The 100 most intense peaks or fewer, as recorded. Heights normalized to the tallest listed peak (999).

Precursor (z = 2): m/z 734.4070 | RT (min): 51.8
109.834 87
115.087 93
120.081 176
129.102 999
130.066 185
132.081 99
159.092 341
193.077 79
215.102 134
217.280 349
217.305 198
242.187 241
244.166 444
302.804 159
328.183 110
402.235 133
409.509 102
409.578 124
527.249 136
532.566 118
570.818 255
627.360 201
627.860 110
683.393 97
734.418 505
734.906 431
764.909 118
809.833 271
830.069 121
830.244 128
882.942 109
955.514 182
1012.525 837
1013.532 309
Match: VDLKGPEVDISAPK
How sure: probable
PTMs: none | Chemical formula: C65H110N16O22 | Theoretical neutral mass: 1466.7981 Da | Precursor error: +0.9 ppm | Intensity explained: 47% | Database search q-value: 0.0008 | Source protein: AHNAK nucleoprotein (Ahnak, E9Q616) | Protein's organism: Mus musculus | Order not fixed by the main ion series: V1-D2, P6-I10, S11-A12, P13-K14
Peak identities: 244.166 is y2; 402.235 is y4; 955.514 is y9; 1012.525 is y10; 570.818 is y11++; 627.360 is y12++; 215.102 is b2; 328.183 is b3; 129.102 is y1-H2O; 627.860 is y12++ isotope; 1013.532 is y10 isotope

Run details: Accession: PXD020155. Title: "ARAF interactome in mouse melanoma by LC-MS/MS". Sample organism: Mus musculus. Recorded for this sample: strain: NRAS-mutated mouse melanoma cells; material: cultured melanoma cells; medium: HAM F-12 with 10% fetal bovine serum; extract: anti-ARAF immunoprecipitation, on-bead tryptic digest. Digestion of the proteins employed trypsin. Recorded with HCD fragmentation (instrument: Q Exactive HF-X).